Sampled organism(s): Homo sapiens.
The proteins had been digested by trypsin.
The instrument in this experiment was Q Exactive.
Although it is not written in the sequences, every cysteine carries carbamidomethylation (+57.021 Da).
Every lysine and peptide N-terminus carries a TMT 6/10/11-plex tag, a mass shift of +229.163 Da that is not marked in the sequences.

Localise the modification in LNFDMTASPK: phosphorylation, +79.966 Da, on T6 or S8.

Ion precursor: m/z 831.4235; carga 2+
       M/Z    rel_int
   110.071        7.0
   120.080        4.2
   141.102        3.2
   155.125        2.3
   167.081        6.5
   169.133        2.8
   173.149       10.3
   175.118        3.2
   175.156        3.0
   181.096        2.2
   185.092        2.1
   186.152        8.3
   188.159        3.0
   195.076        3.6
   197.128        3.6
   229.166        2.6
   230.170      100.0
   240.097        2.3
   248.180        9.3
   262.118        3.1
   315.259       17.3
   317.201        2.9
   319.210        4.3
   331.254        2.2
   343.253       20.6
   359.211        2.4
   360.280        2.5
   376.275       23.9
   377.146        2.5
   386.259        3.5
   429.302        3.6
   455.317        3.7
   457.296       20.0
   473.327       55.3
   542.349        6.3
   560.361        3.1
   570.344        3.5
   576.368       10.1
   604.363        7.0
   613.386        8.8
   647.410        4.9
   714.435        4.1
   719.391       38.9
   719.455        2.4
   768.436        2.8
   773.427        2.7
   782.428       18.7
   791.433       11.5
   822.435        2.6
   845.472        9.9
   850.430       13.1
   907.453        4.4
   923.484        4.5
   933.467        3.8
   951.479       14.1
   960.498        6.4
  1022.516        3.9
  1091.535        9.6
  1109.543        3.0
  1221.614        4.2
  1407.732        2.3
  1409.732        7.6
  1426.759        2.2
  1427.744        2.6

S8 fits b6 at 951.479 and b7 at 1022.516; the alternative, T6, fails to. With the modification at S8, the peptide reads LNFDMTAS[+79.9663]PK.

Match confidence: firm
Annotation: immonium F = 120.080 | intact tag = 230.170 | NF internal = 262.118 | a1 = 315.259 | b1 = 343.253 | y1 = 376.275 | NFD internal = 377.146 | a2 = 429.302 | y2-H2O = 455.317 | b2 = 457.296 | y2 = 473.327 | y3-H3PO4 = 542.349 | a3 = 576.368 | b3 = 604.363 | y4-H3PO4 = 613.386 | y5-H3PO4 = 714.435 | b4 = 719.391 | parent-H3PO4^2 = 782.428 | a5 = 822.435 | y6-H3PO4 = 845.472 | b5 = 850.430 | a6 = 923.484 | b6-H2O = 933.467 | b6 = 951.479 | y7-H3PO4 = 960.498 | b7 = 1022.516 | b8-H3PO4 = 1091.535 | y9-H3PO4 = 1221.614